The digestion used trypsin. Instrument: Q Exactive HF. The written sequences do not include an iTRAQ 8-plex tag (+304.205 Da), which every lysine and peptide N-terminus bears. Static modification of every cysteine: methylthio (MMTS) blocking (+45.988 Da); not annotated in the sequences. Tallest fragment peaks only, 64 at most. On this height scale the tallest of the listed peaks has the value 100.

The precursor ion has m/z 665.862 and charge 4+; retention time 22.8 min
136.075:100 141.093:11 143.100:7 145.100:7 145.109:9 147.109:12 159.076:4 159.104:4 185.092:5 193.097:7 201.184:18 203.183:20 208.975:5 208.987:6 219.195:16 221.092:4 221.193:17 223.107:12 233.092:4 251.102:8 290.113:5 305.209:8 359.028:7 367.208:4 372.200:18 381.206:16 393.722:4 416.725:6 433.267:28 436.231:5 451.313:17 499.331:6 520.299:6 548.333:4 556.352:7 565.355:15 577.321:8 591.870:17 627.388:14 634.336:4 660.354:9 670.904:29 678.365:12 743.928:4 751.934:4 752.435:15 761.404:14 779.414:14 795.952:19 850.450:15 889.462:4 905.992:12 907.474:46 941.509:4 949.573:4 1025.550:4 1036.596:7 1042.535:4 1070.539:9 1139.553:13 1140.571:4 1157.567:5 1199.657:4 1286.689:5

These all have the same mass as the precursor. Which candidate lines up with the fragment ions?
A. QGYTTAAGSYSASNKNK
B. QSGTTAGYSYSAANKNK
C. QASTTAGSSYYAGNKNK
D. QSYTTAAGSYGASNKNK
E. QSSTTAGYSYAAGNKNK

Best fit: B
b and y ions that find a matching peak: 5 for A, 20 for B, 5 for C, 6 for D and 6 for E.

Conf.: secure
Assigned peaks: 136.075 imm. Y; 159.076 internal-GT; 193.097 internal-GY-CO; 221.092 internal-GY; 223.107 internal-YS-CO; 233.092 internal-YS-H2O; 251.102 internal-YS; 305.209 tag ion; 433.267 b1; 451.313 y1; 499.331 y3(2+); 520.299 b2; 548.333 y2-NH3; 556.352 y4(2+); 565.355 y2; 577.321 b3; 591.870 y5(2+); 627.388 y6(2+); 660.354 b4-H2O; 670.904 y7(2+); 678.365 b4; 743.928 y8-NH3(2+); 752.435 y8(2+); 761.404 b5-H2O; 779.414 b5; 795.952 y9(2+); 850.450 b6; 889.462 b7-H2O; 905.992 y11(2+); 907.474 b7; 941.509 y12(2+); 1042.535 a8; 1070.539 b8; 1139.553 b9-H2O; 1157.567 b9